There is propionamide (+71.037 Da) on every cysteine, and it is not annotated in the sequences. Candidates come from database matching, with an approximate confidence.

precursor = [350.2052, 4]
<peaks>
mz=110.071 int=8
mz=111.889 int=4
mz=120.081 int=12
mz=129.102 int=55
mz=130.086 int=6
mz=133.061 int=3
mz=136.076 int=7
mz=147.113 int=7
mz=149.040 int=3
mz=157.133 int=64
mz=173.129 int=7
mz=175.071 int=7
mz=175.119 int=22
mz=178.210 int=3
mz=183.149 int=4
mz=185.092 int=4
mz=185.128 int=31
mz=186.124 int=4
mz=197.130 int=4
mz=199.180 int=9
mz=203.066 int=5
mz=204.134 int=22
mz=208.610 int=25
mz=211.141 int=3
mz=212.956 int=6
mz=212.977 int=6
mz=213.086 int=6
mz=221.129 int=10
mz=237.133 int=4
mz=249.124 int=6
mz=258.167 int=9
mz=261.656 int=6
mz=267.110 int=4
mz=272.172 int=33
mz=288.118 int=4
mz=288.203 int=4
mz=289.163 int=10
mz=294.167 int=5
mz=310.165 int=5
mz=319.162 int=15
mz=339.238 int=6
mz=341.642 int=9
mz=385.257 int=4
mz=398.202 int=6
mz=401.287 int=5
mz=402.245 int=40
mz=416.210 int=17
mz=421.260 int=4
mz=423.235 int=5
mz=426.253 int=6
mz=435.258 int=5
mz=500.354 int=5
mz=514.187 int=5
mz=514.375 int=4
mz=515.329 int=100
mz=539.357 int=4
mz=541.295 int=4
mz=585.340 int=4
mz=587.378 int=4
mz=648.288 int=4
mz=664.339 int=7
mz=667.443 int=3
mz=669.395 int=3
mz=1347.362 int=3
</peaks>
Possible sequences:
1) DSKPIKVTLPDGK (99%)
Mods: none; Mass error: -0.6 ppm; Protein: Threonine--tRNA ligase 1, cytoplasmic (TARS1, Q3ZBV8); Organism: Bos taurus; Stretches of unproven order: D1-S2, K3-I5, V7-T8
Identified fragments: 129.102 y1-H2O, 130.086 y1-NH3, 147.113 y1, 175.071 a2, 186.124 y2-H2O, 203.066 b2, 204.134 y2, 208.610 y4++, 319.162 y3, 398.202 y4-H2O, 416.210 y4, 426.253 b8-H2O++, 435.258 b8++, 541.295 b5, 669.395 b6

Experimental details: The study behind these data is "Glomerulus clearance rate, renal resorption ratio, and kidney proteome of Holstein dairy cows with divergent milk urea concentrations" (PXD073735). Organism(s): Bos taurus. Recorded for this sample: strain: German Holstein; material: kidney cortex and medulla; medium: total mixed ration, 15% crude protein. Proteins were subjected to digestion with trypsin. Instrument used: Q Exactive HF.